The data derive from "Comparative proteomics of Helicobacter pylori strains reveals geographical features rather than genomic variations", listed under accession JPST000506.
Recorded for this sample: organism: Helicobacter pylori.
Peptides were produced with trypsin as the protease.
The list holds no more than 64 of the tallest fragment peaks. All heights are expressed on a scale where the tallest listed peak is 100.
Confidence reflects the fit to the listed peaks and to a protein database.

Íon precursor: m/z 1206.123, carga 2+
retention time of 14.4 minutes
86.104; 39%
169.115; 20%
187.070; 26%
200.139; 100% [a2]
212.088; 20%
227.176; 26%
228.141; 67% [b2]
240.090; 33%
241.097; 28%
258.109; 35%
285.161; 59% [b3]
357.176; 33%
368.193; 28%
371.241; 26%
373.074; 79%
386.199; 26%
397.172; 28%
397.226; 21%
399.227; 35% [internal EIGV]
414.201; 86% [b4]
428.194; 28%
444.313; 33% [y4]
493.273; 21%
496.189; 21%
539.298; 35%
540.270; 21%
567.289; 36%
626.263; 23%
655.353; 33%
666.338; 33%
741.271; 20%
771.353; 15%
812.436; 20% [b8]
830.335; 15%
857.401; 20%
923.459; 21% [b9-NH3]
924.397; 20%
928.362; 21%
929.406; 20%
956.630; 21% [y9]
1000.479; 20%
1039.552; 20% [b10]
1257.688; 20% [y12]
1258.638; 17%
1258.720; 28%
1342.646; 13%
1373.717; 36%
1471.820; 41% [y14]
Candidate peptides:
- [Carbamidomethyl]-GLGEIGVEQVDADDTQALVALIK | less likely
Measured neutral mass: 2410.231 Da